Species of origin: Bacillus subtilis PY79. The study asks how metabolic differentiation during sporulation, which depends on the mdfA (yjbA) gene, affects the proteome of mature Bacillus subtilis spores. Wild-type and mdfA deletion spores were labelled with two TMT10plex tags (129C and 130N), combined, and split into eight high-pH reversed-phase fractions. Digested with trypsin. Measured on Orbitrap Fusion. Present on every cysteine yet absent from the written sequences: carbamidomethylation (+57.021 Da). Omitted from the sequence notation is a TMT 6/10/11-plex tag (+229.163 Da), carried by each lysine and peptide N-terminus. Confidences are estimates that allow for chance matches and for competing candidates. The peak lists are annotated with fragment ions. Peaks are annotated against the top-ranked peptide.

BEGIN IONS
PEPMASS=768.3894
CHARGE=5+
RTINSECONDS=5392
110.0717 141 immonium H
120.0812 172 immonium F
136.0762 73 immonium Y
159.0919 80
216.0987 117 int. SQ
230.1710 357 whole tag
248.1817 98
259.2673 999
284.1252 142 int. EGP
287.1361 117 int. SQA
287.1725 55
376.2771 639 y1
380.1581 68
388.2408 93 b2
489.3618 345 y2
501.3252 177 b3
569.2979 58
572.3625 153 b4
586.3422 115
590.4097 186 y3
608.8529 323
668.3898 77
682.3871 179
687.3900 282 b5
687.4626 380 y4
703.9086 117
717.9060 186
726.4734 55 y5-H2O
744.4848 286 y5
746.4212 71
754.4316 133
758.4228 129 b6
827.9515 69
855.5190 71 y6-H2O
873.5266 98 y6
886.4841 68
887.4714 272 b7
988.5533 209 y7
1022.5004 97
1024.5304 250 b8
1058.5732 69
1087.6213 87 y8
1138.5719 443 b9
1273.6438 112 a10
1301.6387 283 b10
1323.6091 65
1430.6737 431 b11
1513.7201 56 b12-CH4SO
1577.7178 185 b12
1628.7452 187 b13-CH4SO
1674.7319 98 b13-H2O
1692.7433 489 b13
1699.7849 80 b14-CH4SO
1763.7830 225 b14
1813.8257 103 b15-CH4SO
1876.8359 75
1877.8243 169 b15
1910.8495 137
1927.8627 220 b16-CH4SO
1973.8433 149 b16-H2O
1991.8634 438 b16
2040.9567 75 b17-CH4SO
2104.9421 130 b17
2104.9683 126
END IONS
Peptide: SAIAN[+0.9840]AEHNYEM[+15.9949]DANNLVISQAFVDEGPTLK at M+1
Conf.: 90%
Other candidates: -
Mods: deamidation on N5 and oxidation on M12
Molecular formula: C161[13C]8H264N40[15N]2O57S
Theoretical neutral mass: 3835.8980 Da
Backbone bonds with an ion: 24 of 30
Protein: Large ribosomal subunit protein uL22 (rplV, P42060)
Observed mass: 3836.911 Da (M+1 peak)
Order taken from the database: S1-A2, V18-F23